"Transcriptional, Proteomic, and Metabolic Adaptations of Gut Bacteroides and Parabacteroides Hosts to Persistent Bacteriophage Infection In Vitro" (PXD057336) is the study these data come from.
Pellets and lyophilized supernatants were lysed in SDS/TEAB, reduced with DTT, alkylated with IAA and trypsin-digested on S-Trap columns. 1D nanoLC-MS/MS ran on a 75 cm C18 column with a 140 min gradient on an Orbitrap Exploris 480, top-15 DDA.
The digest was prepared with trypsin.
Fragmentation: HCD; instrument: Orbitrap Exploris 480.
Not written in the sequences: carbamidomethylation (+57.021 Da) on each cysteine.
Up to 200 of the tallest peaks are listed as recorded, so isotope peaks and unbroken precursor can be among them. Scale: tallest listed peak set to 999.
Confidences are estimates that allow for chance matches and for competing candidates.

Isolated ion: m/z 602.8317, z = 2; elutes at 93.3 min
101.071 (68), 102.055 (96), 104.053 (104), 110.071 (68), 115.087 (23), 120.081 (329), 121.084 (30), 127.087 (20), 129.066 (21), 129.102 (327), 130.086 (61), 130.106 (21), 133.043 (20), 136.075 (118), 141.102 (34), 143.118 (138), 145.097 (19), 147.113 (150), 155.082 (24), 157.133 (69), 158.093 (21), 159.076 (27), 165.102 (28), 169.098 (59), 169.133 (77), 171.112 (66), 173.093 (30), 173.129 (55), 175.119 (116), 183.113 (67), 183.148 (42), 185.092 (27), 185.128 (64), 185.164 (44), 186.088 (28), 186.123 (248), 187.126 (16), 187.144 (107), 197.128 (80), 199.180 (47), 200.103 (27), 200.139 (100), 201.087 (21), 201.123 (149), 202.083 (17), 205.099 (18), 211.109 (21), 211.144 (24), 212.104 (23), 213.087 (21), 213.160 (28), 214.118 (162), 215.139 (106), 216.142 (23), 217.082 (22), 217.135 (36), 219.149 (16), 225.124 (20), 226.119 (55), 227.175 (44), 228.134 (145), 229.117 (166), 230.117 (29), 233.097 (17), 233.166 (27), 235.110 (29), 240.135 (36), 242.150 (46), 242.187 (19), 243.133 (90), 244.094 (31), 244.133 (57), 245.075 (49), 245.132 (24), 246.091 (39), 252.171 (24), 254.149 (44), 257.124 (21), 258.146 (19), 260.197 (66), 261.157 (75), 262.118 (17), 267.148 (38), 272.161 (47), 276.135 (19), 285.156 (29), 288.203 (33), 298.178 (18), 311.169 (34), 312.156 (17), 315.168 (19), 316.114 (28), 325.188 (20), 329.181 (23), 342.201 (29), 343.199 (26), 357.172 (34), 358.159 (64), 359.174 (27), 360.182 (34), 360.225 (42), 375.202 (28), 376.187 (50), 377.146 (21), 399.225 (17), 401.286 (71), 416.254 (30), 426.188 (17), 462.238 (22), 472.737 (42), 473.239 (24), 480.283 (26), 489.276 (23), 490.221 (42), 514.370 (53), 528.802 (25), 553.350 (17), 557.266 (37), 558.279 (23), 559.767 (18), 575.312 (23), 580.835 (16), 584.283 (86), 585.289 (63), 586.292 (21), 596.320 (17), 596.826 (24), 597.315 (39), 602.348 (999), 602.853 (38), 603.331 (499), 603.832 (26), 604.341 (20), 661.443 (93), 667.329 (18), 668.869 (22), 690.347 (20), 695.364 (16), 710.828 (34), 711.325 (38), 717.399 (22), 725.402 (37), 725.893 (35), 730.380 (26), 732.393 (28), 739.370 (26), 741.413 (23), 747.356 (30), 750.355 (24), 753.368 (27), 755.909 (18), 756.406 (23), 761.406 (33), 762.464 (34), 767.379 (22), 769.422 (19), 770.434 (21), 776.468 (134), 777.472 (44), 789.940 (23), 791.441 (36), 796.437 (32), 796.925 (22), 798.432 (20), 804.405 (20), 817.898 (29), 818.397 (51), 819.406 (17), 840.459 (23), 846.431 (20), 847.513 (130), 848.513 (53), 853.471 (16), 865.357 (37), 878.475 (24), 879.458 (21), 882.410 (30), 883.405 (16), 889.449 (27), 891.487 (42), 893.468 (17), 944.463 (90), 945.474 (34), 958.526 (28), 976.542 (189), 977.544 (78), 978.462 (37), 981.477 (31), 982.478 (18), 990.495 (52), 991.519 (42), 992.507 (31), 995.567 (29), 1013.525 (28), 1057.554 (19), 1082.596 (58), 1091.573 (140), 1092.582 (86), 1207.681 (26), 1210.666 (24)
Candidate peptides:
  LDEADFILIR, very strong, 99%
Mods: none | Chemical formula: C55H89N13O17 | Mass error: -0.9 ppm | Intensity explained: 21% | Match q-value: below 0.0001 | Measured neutral mass: 1203.649 Da | Residues the ladder does not order: none
Marked peaks: 102.055: Imm-E, 120.081: Imm-F, 121.084: Imm-F isotope, 158.093: y1-NH3, 175.119: y1, 201.123: a2, 211.109: b2-H2O, 229.117: b2, 288.203: y2, 316.114: int. DEA, 358.159: b3, 376.187: int. DFI, 401.286: y3, 514.370: y4, 661.443: y5, 776.468: y6, 777.472: y6 isotope, 847.513: y7, 848.513: y7 isotope, 958.526: y8-H2O, 976.542: y8, 977.544: y8 isotope, 1091.573: y9, 1092.582: y9 isotope